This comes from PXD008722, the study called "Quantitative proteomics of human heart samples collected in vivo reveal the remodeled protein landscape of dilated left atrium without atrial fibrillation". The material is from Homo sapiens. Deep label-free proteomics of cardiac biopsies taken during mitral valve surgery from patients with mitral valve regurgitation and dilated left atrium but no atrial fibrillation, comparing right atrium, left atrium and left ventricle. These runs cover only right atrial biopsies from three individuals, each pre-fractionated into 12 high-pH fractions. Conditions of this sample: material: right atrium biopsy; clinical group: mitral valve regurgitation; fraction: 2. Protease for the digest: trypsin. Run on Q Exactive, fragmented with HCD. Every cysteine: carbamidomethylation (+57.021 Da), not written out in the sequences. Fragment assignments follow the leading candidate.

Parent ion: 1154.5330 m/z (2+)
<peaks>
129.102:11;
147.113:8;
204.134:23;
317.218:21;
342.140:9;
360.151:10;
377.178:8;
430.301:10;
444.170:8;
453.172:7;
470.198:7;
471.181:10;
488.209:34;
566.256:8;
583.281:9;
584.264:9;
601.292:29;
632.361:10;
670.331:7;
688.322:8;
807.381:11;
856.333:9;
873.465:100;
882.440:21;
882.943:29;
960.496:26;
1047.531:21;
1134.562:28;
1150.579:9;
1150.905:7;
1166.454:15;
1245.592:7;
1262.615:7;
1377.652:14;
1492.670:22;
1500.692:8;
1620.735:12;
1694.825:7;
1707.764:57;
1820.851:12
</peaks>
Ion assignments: {"y1-H2O": 129.102, "y1": 147.113, "y2": 204.134, "y3": 317.218, "b4-H2O": 342.140, "b4": 360.151, "y4": 430.301, "internal PGSSD": 444.170, "b5-H2O": 470.198, "b5-NH3": 471.181, "b5": 488.209, "b6-H2O": 583.281, "b6-NH3": 584.264, "b6": 601.292, "y6": 632.361, "b7": 688.322, "y9": 873.465, "y10": 960.496, "y11": 1047.531, "y12": 1134.562, "y13-NH3": 1245.592, "y13": 1262.615, "y14": 1377.652, "y15": 1492.670, "y16": 1620.735, "y17": 1707.764, "y18": 1820.851}
Interpretation: SGSQQISQDDQSSSPGSSDILGK
ID confidence: 99%
Also possible: none
Formula: C91H150N28O42 | Bonds covered: 16 of 22 | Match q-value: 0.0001 | Species: Homo sapiens | Order taken from the database: S1-Q4, P15-S17, S18-D19